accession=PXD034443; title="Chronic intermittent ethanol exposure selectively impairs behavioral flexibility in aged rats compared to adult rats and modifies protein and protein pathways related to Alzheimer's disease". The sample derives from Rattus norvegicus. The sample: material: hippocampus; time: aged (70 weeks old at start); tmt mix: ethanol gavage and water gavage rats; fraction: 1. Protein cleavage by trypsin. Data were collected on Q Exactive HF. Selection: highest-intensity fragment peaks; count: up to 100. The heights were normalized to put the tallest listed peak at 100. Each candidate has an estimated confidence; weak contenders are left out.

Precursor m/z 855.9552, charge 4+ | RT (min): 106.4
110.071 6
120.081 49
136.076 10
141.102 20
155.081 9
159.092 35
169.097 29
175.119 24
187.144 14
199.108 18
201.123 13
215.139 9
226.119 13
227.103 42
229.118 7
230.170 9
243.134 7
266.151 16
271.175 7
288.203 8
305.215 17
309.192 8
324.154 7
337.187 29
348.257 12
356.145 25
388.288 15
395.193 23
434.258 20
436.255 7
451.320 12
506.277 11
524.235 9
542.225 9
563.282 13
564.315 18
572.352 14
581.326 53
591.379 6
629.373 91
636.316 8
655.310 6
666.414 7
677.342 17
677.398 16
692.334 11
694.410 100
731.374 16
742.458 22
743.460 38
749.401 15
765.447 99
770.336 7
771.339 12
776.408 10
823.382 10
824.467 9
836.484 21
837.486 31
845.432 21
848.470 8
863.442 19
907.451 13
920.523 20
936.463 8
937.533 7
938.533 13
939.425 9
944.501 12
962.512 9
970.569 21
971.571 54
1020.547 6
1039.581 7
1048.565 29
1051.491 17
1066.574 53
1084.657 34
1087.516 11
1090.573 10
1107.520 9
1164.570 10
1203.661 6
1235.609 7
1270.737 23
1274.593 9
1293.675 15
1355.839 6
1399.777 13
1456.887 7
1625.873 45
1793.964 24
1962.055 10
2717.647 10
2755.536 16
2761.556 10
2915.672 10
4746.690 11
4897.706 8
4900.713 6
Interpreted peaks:
  175.119 y1
  288.203 y2
  572.352 y5
  629.373 y6
  742.458 y7
  970.569 y9
  434.258 b1
  581.326 b2
  694.410 b3
  765.447 b4
  836.484 b5
  937.533 b6
  1066.574 b7
  271.175 y2-NH3
  1048.565 b7-H2O
  666.414 a3
  266.151 int PAP
  324.154 int PEP
  337.187 int PAPA
  356.145 int EPE
  395.193 int PEPA
  524.235 int PAPEE
  542.225 int PEEW
  563.282 int PEPAPA
  655.310 int PEEWL
  770.336 int PEEWLD
  120.081 imm. F
  159.092 imm. W
  305.215 tag ion
Proposed peptide: (tmtpro)-EFLAATEPEPAPAPAPEEWLDILGNGLLR, almost certain
Modifications: a TMTpro tag on the N-terminus
Elemental formula: C151[13C]7H243N35[15N]2O47
Calculated monoisotopic mass: 3419.7938 Da
Share of listed intensity explained: 45%
Bond coverage: 13 of 28
Protein match: Peptidyl-prolyl cis-trans isomerase FKBP8 (Fkbp8, Q3B7U9)